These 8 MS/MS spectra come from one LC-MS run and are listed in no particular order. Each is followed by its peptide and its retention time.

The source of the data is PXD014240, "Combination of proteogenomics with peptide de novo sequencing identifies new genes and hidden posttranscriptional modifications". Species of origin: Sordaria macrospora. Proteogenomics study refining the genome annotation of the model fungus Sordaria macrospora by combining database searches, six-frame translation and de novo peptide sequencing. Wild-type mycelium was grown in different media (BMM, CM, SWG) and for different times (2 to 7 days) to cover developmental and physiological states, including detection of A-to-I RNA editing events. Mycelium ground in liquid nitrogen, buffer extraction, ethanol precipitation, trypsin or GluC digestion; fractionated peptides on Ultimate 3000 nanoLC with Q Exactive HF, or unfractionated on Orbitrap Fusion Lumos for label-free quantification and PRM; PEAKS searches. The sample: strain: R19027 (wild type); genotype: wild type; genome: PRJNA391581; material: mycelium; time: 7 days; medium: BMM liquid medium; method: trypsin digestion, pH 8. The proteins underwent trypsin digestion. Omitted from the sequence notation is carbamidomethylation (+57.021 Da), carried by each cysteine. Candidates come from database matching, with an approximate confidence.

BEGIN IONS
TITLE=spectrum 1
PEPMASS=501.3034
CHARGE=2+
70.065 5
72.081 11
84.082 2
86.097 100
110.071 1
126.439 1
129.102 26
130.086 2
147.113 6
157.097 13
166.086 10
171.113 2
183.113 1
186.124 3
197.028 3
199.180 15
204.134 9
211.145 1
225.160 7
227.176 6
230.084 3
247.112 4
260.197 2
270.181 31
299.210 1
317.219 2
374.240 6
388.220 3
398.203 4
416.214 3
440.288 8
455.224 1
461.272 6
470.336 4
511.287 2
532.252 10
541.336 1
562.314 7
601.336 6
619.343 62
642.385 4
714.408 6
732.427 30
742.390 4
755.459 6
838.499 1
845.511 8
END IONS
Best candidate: GVILGTSGLGK (prob. 0.99)
Peaks accounted for: 72.081 = imm(V), 84.082 = imm(K-NH3), 86.097 = imm(L/I), 129.102 = a_2+, 130.086 = y_1-NH3+, 147.113 = y_1+, 157.097 = b_2+, 171.113 = int. LG, 186.124 = y_2-H2O+, 199.180 = int. IL-CO, 204.134 = y_2+, 227.176 = int. IL, 270.181 = b_3+, 299.210 = y_3-H2O+, 317.219 = y_3+, 374.240 = y_4+, 440.288 = b_5+, 461.272 = y_5+, 541.336 = b_6+, 562.314 = y_6+, 601.336 = y_7-H2O+, 619.343 = y_7+, 714.408 = y_8-H2O+, 732.427 = y_8+, 845.511 = y_9+
tR = 38.7 min

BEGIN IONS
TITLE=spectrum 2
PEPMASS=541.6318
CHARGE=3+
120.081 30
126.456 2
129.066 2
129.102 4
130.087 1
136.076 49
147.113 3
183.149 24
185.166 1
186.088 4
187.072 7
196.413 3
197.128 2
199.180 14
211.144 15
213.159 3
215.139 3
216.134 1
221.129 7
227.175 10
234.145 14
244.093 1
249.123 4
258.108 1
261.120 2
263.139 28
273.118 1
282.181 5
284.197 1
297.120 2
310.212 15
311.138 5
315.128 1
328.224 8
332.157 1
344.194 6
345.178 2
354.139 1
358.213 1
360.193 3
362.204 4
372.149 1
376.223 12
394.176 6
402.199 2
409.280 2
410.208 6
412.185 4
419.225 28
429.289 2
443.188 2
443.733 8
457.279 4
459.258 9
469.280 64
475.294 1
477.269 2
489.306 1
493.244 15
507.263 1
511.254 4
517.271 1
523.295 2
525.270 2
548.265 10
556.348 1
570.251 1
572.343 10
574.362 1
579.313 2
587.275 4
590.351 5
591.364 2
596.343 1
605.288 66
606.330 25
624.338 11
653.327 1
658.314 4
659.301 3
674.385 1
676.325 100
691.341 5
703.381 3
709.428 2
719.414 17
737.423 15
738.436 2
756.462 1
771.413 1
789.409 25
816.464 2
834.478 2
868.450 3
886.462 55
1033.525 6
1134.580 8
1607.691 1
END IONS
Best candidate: YVLITFPLAGEGQSK (prob. 0.99)
Peaks accounted for: 120.081 = imm(F), 129.066 = int. AG, 129.102 = y_1-H2O+, 130.087 = y_1-NH3+, 136.076 = imm(Y), 147.113 = y_1+, 183.149 = int. PL-CO, 185.166 = int. VL-CO, 186.088 = int. GQ, 187.072 = int. GE, 197.128 = int. IT-H2O, 199.180 = int. LI-CO, 211.144 = int. PL, 213.159 = int. VL, 215.139 = int. IT, 216.134 = y_2-H2O+, 221.129 = int. TF-CO, 227.175 = int. LI, 234.145 = y_2+, 244.093 = int. GEG, 249.123 = int. TF, 258.108 = int. AGE, 263.139 = b_2+, 273.118 = int. GQS, 282.181 = int. PLA, 297.120 = int. EGQ-H2O, 310.212 = int. LIT-H2O, 315.128 = int. EGQ, 328.224 = int. LIT, 344.194 = y_3-H2O+, 345.178 = y_3-NH3+, 358.213 = b_3-H2O+, 362.204 = y_3+, 372.149 = int. GEGQ, 376.223 = b_3+, 402.199 = y_4-NH3+, 419.225 = y_4+, 443.733 = y_9++, 459.258 = int. ITFP, 475.294 = int. LITF, 489.306 = b_4+, 517.271 = y_10++, 525.270 = int. PLAGEG, 548.265 = y_5+, 572.343 = b_5-H2O+, 587.275 = y_6-H2O+, 590.351 = b_5+, 605.288 = y_6+, 624.338 = y_12++, 658.314 = y_7-H2O+, 659.301 = y_7-NH3+, 676.325 = y_7+, 709.428 = a_6+, 719.414 = b_6-H2O+, 737.423 = b_6+, 789.409 = y_8+, 816.464 = b_7-H2O+, 834.478 = b_7+, 868.450 = y_9-H2O+, 886.462 = y_9+, 1033.525 = y_10+, 1134.580 = y_11+
tR = 77.1 min

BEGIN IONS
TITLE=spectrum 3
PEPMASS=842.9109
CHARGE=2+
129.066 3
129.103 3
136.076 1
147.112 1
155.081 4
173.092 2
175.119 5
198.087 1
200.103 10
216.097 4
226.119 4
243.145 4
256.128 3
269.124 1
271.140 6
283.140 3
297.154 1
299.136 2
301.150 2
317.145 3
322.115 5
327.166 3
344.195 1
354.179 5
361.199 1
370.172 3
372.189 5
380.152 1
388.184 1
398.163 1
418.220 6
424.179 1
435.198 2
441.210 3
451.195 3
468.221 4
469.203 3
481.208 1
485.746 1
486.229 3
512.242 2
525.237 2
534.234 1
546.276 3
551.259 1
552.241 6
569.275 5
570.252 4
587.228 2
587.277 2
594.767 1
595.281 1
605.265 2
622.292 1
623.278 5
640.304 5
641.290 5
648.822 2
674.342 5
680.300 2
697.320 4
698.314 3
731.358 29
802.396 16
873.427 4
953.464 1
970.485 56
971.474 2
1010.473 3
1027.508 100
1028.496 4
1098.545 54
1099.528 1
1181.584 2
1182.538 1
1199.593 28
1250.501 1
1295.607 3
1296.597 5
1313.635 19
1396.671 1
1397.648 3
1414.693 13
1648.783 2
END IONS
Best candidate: GAAATNTAGPAAGGAQGWR (prob. 0.99)
Peaks accounted for: 129.066 = b_2+, 155.081 = int. GP, 173.092 = int. AT, 175.119 = y_1+, 198.087 = int. TN-H2O, 200.103 = b_3+, 216.097 = int. TN, 226.119 = int. AGP, 243.145 = a_4+, 271.140 = b_4+, 297.154 = int. AGPA, 299.136 = int. TNT-H2O, 317.145 = int. TNT, 327.166 = int. TAGP, 344.195 = a_5+, 354.179 = b_5-H2O+, 361.199 = y_2+, 372.189 = b_5+, 388.184 = int. ATNT, 418.220 = y_3+, 468.221 = b_6-H2O+, 469.203 = b_6-NH3+, 485.746 = y_10++, 486.229 = b_6+, 546.276 = y_4+, 570.252 = b_7-NH3+, 587.277 = b_7+, 640.304 = b_8-H2O+, 641.290 = b_8-NH3+, 674.342 = y_6+, 697.320 = b_9-H2O+, 698.314 = b_9-NH3+, 731.358 = y_7+, 802.396 = y_8+, 873.427 = y_9+, 953.464 = y_10-NH3+, 970.485 = y_10+, 1010.473 = y_11-NH3+, 1027.508 = y_11+, 1098.545 = y_12+, 1181.584 = y_13-H2O+, 1199.593 = y_13+, 1296.597 = y_14-NH3+, 1313.635 = y_14+, 1396.671 = y_15-H2O+, 1397.648 = y_15-NH3+, 1414.693 = y_15+
tR = 26.0 min

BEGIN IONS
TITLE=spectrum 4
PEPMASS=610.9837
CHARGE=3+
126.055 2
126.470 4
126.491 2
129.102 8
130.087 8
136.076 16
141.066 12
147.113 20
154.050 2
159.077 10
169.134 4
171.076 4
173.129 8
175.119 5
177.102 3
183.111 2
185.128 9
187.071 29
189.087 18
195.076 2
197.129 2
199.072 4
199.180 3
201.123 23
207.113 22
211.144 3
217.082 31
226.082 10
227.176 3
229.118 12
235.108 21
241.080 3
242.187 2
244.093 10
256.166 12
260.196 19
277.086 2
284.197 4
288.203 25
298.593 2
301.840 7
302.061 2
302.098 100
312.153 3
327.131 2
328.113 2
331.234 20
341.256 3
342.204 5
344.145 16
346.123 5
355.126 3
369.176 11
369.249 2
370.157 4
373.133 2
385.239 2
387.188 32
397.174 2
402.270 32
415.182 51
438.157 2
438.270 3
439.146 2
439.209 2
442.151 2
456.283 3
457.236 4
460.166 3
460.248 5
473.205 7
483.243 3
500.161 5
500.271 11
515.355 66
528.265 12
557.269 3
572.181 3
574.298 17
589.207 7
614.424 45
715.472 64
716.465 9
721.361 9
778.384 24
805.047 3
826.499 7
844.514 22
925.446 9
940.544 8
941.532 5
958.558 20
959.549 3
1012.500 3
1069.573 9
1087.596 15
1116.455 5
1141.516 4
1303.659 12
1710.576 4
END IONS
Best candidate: ADDLISEENETVLAALK (prob. 0.99)
Peaks accounted for: 129.102 = y_1-H2O+, 130.087 = y_1-NH3+, 147.113 = y_1+, 159.077 = a_2+, 173.129 = int. IS-CO, 183.111 = int. IS-H2O, 185.128 = int. LA, 187.071 = b_2+, 189.087 = int. SE-CO, 199.072 = int. SE-H2O, 199.180 = int. LI-CO, 201.123 = int. IS, 217.082 = int. SE, 226.082 = int. EN-H2O, 227.176 = int. LI, 229.118 = int. DL, 242.187 = y_2-H2O+, 244.093 = int. EN, 256.166 = int. LAA, 260.196 = y_2+, 284.197 = int. VLA, 302.098 = b_3+, 328.113 = int. SEE-H2O, 331.234 = y_3+, 342.204 = int. DLI, 344.145 = int. DDL, 346.123 = int. SEE, 355.126 = int. EEN-H2O, 369.249 = int. LAAL, 373.133 = int. EEN, 387.188 = a_4+, 397.174 = b_4-H2O+, 402.270 = y_4+, 415.182 = b_4+, 460.166 = int. SEEN, 500.271 = a_5+, 515.355 = y_5+, 528.265 = b_5+, 614.424 = y_6+, 715.472 = y_7+, 826.499 = y_8-H2O+, 844.514 = y_8+, 940.544 = y_9-H2O+, 941.532 = y_9-NH3+, 958.558 = y_9+, 1087.596 = y_10+
Further peaks fit a co-eluting peptide: AYLPVM[+15.9949]ESFGFNGDLR, charge 3, m/z 611.29; its peaks: 175.119 = y_1+, 235.108 = b_2+, 288.203 = y_2+, 460.248 = y_4+, 574.298 = y_5+, 721.361 = y_6+, 778.384 = y_7+, 925.446 = y_8+
tR = 76.6 min

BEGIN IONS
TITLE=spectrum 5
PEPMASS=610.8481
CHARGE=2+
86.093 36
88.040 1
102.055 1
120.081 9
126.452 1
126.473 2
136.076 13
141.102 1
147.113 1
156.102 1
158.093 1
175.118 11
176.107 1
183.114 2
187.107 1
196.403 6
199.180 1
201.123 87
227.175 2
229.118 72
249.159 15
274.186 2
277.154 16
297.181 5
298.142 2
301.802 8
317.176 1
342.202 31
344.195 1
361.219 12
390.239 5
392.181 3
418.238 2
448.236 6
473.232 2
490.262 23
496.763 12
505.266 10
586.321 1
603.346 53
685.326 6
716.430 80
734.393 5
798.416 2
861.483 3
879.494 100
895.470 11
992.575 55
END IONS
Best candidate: DILYLLESVR (prob. 0.99)
Peaks accounted for: 88.040 = a_1+, 102.055 = imm(E), 136.076 = imm(Y), 158.093 = y_1-NH3+, 175.118 = y_1+, 187.107 = int. SV, 199.180 = int. IL-CO, 201.123 = a_2+, 227.175 = int. IL, 229.118 = b_2+, 249.159 = int. LY-CO, 274.186 = y_2+, 277.154 = int. LY, 342.202 = b_3+, 344.195 = y_3-NH3+, 361.219 = y_3+, 390.239 = int. ILY, 473.232 = y_4-NH3+, 490.262 = y_4+, 505.266 = b_4+, 586.321 = y_5-NH3+, 603.346 = y_5+, 716.430 = y_6+, 861.483 = y_7-H2O+, 879.494 = y_7+, 992.575 = y_8+
tR = 95.8 min

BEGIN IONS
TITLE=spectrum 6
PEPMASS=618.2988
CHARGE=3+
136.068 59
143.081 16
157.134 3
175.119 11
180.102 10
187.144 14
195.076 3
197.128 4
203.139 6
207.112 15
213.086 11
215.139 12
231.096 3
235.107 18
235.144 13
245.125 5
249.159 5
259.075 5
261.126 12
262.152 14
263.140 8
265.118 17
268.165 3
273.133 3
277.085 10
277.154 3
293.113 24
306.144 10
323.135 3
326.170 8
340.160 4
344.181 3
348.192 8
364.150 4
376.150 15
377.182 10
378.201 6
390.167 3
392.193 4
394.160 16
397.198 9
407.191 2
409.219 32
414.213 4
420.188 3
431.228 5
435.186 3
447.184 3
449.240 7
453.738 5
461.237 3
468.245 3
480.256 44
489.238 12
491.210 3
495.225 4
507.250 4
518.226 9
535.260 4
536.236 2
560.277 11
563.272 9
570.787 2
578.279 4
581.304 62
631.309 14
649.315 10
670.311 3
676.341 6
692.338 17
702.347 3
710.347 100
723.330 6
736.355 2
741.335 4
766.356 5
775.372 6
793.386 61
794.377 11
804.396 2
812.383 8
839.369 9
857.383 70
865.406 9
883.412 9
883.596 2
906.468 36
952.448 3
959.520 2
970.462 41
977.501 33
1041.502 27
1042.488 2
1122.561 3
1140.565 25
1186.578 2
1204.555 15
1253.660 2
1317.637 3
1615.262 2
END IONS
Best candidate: AAYETLYALM[+15.9949]ETAFSR (prob. 0.99)
Peaks accounted for: 143.081 = b_2+, 175.119 = y_1+, 187.144 = int. TL-CO, 197.128 = int. TL-H2O, 207.112 = int. AY-CO, 213.086 = int. ET-H2O, 215.139 = int. TL, 231.096 = int. ET, 235.107 = int. AY, 245.125 = y_2-NH3+, 249.159 = int. LY-CO, 259.075 = int. M[+15.9949]E-H2O, 261.126 = int. LM[+15.9949], 262.152 = y_2+, 265.118 = int. YE-CO, 277.085 = int. M[+15.9949]E, 277.154 = int. LY, 293.113 = int. YE, 306.144 = b_3+, 326.170 = int. ETL-H2O, 344.181 = int. ETL, 348.192 = int. LYA, 364.150 = int. AYE, 376.150 = int. YET-H2O, 378.201 = int. TLY, 390.167 = int. LM[+15.9949]E, 392.193 = y_3-NH3+, 394.160 = int. YET, 407.191 = a_4+, 409.219 = y_3+, 420.188 = y_7-H2O++, 435.186 = b_4+, 449.240 = int. TLYA, 480.256 = y_4+, 495.225 = int. YALM[+15.9949], 518.226 = b_5-H2O+, 536.236 = b_5+, 581.304 = y_5+, 631.309 = b_6-H2O+, 649.315 = b_6+, 692.338 = y_6-H2O+, 710.347 = y_6+, 793.386 = y_7-CH4SO+, 794.377 = b_7-H2O+, 812.383 = b_7+, 839.369 = y_7-H2O+, 857.383 = y_7+, 865.406 = b_8-H2O+, 883.412 = b_8+, 906.468 = y_8-CH4SO+, 952.448 = y_8-H2O+, 970.462 = y_8+, 977.501 = y_9-CH4SO+, 1041.502 = y_9+, 1140.565 = y_10-CH4SO+, 1204.555 = y_10+, 1317.637 = y_11+
tR = 75.4 min

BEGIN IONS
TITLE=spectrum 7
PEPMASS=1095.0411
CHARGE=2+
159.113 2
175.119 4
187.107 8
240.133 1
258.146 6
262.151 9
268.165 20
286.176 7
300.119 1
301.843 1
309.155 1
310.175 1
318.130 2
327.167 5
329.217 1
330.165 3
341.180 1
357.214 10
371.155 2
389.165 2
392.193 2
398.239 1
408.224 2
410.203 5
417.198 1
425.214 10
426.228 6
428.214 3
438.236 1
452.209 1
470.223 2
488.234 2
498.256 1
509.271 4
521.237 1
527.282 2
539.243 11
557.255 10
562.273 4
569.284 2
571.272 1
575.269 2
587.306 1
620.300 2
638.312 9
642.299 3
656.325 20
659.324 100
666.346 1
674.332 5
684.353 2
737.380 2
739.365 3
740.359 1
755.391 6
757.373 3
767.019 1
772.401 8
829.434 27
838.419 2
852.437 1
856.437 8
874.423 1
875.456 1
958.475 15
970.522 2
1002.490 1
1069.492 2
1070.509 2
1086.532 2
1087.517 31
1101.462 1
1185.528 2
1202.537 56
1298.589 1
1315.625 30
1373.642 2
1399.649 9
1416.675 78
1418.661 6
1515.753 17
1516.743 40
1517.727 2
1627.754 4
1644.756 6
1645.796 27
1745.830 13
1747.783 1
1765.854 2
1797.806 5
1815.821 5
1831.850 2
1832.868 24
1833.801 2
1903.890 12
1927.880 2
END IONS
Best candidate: VSVASTEVTIDEEGLPHYSR (prob. 0.99)
Peaks accounted for: 159.113 = a_2+, 175.119 = y_1+, 187.107 = b_2+, 240.133 = int. SVA-H2O, 258.146 = int. SVA, 262.151 = y_2+, 268.165 = b_3-H2O+, 286.176 = b_3+, 300.119 = int. STE-H2O, 318.130 = int. STE, 329.217 = a_4+, 330.165 = int. TEV, 357.214 = b_4+, 389.165 = int. ASTE, 417.198 = int. STEV, 425.214 = y_3+, 426.228 = b_5-H2O+, 527.282 = b_6-H2O+, 562.273 = y_4+, 642.299 = y_5-NH3+, 656.325 = b_7-H2O+, 659.324 = y_5+, 674.332 = b_7+, 755.391 = b_8-H2O+, 772.401 = y_6+, 829.434 = y_7+, 856.437 = b_9-H2O+, 958.475 = y_8+, 1069.492 = y_9-H2O+, 1086.532 = precursor-NH3++, 1087.517 = y_9+, 1185.528 = y_10-NH3+, 1202.537 = y_10+, 1298.589 = y_11-NH3+, 1315.625 = y_11+, 1399.649 = b_14-H2O+, 1416.675 = y_12+, 1515.753 = y_13+, 1627.754 = y_14-NH3+, 1745.830 = y_15+, 1815.821 = y_16-NH3+, 1832.868 = y_16+, 1903.890 = y_17+
tR = 51.9 min

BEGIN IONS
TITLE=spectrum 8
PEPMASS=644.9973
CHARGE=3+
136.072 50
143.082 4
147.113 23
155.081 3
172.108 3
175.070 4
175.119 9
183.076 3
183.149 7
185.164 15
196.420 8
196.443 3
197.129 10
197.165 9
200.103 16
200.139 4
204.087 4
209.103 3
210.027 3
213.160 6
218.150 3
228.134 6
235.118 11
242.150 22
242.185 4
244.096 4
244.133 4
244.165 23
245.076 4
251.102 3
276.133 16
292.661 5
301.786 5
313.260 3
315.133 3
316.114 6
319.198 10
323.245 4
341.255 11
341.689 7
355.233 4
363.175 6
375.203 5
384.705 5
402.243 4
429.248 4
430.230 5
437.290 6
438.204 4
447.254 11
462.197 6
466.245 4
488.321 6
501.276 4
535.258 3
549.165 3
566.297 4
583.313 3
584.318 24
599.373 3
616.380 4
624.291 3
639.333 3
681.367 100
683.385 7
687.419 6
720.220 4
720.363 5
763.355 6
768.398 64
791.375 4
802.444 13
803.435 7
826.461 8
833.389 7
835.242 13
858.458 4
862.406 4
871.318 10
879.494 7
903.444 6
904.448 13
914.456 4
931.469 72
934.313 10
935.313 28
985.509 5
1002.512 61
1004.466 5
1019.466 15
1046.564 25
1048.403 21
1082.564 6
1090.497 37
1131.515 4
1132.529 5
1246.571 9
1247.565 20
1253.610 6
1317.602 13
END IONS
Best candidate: KIVFQADEAYSPHQTAK (prob. 0.99)
Peaks accounted for: 147.113 = y_1+, 172.108 = int. QA-CO, 185.164 = int. IV-CO, 200.103 = int. QA, 200.139 = y_2-H2O+, 213.160 = int. IV, 218.150 = y_2+, 235.118 = int. PH, 242.185 = b_2+, 245.076 = int. DE, 251.102 = int. YS, 276.133 = int. FQ, 292.661 = y_5++, 313.260 = a_3+, 316.114 = int. ADE, 319.198 = y_3+, 323.245 = b_3-H2O+, 341.255 = b_3+, 363.175 = int. PHQ, 375.203 = int. VFQ, 384.705 = y_7++, 429.248 = y_4-H2O+, 430.230 = y_4-NH3+, 447.254 = y_4+, 462.197 = int. FQAD, 466.245 = b_8++, 488.321 = b_4+, 535.258 = int. PHQTA, 566.297 = y_5-H2O+, 584.318 = y_5+, 616.380 = b_5+, 681.367 = y_6+, 687.419 = b_6+, 768.398 = y_7+, 802.444 = b_7+, 914.456 = b_8-NH3+, 931.469 = y_8+, 985.509 = b_9-NH3+, 1002.512 = b_9+, 1246.571 = y_11+, 1317.602 = y_12+
tR = 25.6 min